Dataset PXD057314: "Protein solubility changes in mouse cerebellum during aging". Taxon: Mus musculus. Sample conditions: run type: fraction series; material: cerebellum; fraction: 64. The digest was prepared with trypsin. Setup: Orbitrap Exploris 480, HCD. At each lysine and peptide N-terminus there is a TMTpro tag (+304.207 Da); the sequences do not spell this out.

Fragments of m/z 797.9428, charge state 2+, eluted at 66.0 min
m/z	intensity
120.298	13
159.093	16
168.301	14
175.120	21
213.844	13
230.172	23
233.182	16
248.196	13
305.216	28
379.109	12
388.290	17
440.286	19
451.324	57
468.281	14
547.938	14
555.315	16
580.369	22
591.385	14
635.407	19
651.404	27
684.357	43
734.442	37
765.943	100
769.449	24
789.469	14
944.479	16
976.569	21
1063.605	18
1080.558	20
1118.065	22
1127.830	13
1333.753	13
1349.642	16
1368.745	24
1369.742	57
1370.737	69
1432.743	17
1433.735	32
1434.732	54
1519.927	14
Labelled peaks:
451.324	y1 +K
580.369	y2 +E
651.404	y3 +A
468.281	b1 +Y
555.315	b2 +S
684.357	b3 +E
944.479	b5 +IM[Oxidation]
734.442	y4-64
976.569	y6-64
1063.605	y7-64
1080.558	b7-64
440.286	a1
765.943	parent-64^2
305.216	tag ion
Putative IDs:
1. YSEIM[Oxidation]AEK: confident
Mods: oxidation on M5
Precursor error: +8.8 ppm
Cleavages seen: 6 of 7
Protein: Deoxynucleotidyltransferase terminal-interacting protein 2 (Dnttip2, Q8R2M2)
Species: Mus musculus
Stretches of unproven order: I4-M5